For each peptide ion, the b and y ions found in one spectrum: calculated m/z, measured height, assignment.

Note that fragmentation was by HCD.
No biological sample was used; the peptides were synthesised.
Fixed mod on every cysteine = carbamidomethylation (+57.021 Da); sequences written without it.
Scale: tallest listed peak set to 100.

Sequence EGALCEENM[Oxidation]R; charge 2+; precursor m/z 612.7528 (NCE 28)
175.119   5% <y1>
187.071   11% <b2>
258.108   41% <b3>
322.154   6% <y2>
371.193   7% <b4>
427.660   33% <y6^2>
436.197   18% <y3>
484.202   24% <y7^2>
519.721   5% <y8^2>
531.223   3% <b5>
548.232   4% <y9^2>
565.240   29% <y4>
660.266   2% <b6>
694.282   62% <y5>
789.308   1% <b7>
854.313   100% <y6>
967.397   20% <y7>
1038.434   3% <y8>
1050.387   1% <b9>
1095.456   1% <y9>

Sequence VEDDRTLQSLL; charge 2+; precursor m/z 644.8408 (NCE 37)
132.102   22% <y1>
229.118   41% <b2>
245.186   24% <y2>
332.218   2% <y3>
344.145   4% <b3>
358.664   4% <b6^2>
415.206   2% <b7^2>
479.235   6% <b8^2>
522.751   4% <b9^2>
615.273   13% <b5>
716.321   22% <b6>
829.405   55% <b7>
945.536   6% <y8>
957.464   58% <b8>
1044.496   100% <b9>
1060.563   39% <y9>
1157.580   10% <b10>
1189.606   13% <y10>

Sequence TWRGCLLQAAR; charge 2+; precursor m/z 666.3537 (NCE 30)
175.119   70% <y1>
288.134   10% <b2>
387.689   5% <b6^2>
444.231   26% <b7^2>
444.235   26% <b3>
445.252   6% <y4>
522.790   11% <y9^2>
558.336   20% <y5>
615.830   7% <y10^2>
671.420   7% <y6>
831.451   8% <y7>
887.456   31% <b7>
888.472   100% <y8>
1015.514   20% <b8>
1086.551   20% <b9>
1157.588   42% <b10>

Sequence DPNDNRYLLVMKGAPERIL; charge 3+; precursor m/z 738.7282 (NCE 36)
132.102   4% <y1>
213.087   2% <b2>
245.186   3% <y2>
314.195   3% <y5^2>
327.130   1% <b3>
356.654   2% <b6^2>
401.287   8% <y3>
438.186   6% <b7^2>
442.272   9% <y8^2>
494.728   13% <b8^2>
507.792   3% <y9^2>
551.270   11% <b9^2>
600.804   2% <b10^2>
627.382   33% <y5>
698.420   12% <y6>
712.301   2% <b6>
755.441   100% <y7>
758.882   2% <b13^2>
875.364   5% <b7>
883.536   34% <y8>
887.014   4% <y15^2>
944.527   2% <y16^2>
985.499   3% <b17^2>
988.448   14% <b8>
1001.549   6% <y17^2>
1014.576   26% <y9>
1101.532   17% <b9>
1113.645   8% <y10>
1200.601   8% <b10>
1226.729   2% <y11>
1331.641   3% <b11>

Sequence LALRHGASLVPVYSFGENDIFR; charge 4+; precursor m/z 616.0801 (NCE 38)
175.119   22% <y1>
185.128   4% <b2>
296.190   2% <b5^2>
322.187   21% <y2>
324.701   3% <b6^2>
360.219   6% <b7^2>
372.561   1% <b11^3>
403.735   60% <b8^2>
435.271   34% <y3>
454.314   3% <b4>
460.277   85% <b9^2>
499.241   2% <y8^2>
509.811   100% <b10^2>
550.298   14% <y4>
558.338   23% <b11^2>
591.373   3% <b5>
607.872   16% <b12^2>
664.341   31% <y5>
689.404   3% <b13^2>
719.431   3% <b7>
732.920   1% <b14^2>
793.384   16% <y6>
806.454   10% <b15^2>
806.463   10% <b8>
850.405   73% <y7>
919.547   22% <b9>
997.474   20% <y8>
1018.616   50% <b10>
1084.506   19% <y9>
1214.737   3% <b12>
1247.569   6% <y10>

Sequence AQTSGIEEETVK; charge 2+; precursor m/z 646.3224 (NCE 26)
147.113   4% <y1>
200.103   68% <b2>
246.181   2% <y2>
301.151   17% <b3>
347.229   4% <y3>
388.183   2% <b4>
424.224   1% <y7^2>
445.204   2% <b5>
452.735   1% <y8^2>
476.271   4% <y4>
496.251   1% <y9^2>
546.775   6% <y10^2>
558.288   3% <b6>
605.314   8% <y5>
610.804   4% <y11^2>
687.331   1% <b7>
734.357   22% <y6>
816.373   1% <b8>
847.441   8% <y7>
904.462   29% <y8>
991.494   43% <y9>
1092.542   100% <y10>
1145.532   1% <b11>

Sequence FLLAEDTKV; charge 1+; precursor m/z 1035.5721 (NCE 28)
246.181   33% <y2>
261.160   100% <b2>
347.229   73% <y3>
374.244   86% <b3>
445.281   47% <b4>
462.256   54% <y4>
574.324   51% <b5>
591.298   65% <y5>
662.336   53% <y6>
689.350   65% <b6>
775.420   63% <y7>
790.398   77% <b7>
918.493   60% <b8>